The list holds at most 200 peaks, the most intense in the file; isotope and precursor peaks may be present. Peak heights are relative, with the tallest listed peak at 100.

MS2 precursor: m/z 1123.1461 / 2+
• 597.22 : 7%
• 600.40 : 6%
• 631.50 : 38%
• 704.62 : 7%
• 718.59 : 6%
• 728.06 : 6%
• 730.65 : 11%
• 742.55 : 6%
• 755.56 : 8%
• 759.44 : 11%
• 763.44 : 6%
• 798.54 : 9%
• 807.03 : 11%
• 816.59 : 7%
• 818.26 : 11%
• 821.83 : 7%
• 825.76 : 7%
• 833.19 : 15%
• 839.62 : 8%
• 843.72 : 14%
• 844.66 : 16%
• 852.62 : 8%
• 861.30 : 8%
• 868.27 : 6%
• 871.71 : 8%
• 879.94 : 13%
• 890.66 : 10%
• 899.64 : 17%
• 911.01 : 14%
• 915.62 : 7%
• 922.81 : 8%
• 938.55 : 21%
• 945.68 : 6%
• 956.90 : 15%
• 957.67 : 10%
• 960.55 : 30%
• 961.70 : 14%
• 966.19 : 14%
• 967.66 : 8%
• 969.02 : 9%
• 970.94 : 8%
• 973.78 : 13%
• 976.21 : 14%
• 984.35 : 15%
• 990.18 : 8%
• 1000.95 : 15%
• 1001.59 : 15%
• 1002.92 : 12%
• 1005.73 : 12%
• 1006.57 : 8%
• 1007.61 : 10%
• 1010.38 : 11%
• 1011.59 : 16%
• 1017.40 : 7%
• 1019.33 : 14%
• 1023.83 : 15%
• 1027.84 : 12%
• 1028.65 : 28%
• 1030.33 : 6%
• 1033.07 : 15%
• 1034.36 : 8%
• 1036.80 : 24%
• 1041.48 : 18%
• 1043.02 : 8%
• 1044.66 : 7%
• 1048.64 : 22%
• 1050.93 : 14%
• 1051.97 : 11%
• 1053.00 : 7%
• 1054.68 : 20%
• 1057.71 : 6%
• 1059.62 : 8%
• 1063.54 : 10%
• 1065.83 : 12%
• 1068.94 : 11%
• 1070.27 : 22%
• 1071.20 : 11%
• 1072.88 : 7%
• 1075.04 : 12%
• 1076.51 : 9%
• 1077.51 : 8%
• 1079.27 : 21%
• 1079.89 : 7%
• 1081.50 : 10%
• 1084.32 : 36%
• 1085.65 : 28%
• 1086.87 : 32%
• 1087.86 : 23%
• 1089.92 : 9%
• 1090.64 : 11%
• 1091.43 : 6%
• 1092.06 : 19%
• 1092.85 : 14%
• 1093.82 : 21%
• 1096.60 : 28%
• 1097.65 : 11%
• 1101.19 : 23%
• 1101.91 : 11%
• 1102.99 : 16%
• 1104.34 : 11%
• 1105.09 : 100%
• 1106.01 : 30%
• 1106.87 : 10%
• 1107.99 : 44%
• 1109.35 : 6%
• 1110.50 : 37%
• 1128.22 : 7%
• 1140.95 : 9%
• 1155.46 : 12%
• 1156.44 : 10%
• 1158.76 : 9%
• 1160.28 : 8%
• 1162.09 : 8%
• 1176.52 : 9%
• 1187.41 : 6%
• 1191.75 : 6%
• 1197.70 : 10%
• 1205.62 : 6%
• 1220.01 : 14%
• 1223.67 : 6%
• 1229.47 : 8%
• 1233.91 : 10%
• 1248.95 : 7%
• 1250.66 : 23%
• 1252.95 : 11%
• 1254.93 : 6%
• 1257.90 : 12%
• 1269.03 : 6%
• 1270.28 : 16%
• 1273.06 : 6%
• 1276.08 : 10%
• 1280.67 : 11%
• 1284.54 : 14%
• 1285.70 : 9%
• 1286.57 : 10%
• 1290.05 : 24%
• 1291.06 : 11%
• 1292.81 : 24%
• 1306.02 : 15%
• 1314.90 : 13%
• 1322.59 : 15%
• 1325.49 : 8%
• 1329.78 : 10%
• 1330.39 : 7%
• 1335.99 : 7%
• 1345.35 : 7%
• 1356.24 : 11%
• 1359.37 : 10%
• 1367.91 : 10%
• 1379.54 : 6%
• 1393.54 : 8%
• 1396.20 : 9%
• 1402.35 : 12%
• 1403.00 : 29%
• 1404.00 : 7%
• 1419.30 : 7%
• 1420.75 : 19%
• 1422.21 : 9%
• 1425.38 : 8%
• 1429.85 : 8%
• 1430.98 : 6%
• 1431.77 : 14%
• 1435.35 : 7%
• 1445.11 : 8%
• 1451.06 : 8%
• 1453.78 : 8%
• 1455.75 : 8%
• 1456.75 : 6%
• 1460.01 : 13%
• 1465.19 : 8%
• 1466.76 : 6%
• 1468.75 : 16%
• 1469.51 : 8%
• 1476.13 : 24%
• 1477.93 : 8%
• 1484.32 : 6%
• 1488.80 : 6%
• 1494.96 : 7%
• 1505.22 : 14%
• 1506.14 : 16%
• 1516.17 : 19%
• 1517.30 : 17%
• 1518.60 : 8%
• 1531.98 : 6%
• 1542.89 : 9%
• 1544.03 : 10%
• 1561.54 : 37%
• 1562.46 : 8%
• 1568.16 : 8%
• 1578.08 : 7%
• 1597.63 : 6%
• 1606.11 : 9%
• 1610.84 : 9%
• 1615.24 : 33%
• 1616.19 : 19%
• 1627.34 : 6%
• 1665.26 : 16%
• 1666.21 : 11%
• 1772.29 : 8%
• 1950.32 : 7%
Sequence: (-17.03)-QIVDAAPVIASQLLLVDEVIR (very likely, 90%)
Modifications: cyclisation to pyroglutamate on the N-terminus
Precursor error: +2.1 ppm
Explained intensity: 12%
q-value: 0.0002
Precursor neutral mass: 2244.278 Da
Residues the ladder does not order: Q1-A6, V8-I9, A10-S11, Q12-L13, D17-R21
Matched peaks:
631.50,y5
730.65,y6
843.72,y7
890.66,b9
956.90,y8
1048.64,b11
1158.76,b12-H2O
1197.70,y10
1403.00,b14
1404.00,b14 M+1
1451.06,y13-H2O
1516.17,b15
1517.30,b15 M+1
1568.16,y14
1615.24,b16
1616.19,b16 M+1
1665.26,y15
1666.21,y15 M+1

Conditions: The biological source of the sample is Selaginella moellendorffii. Experimental condition: run type: fraction series; material: green tissue; extract: native protein extract, size exclusion chromatography; fraction: SEC fraction 20. Peptides were produced with trypsin as the protease. The experiment used Orbitrap Fusion Lumos as its mass spectrometer. Fragments were measured at unit resolution, so match them within 0.5 m/z.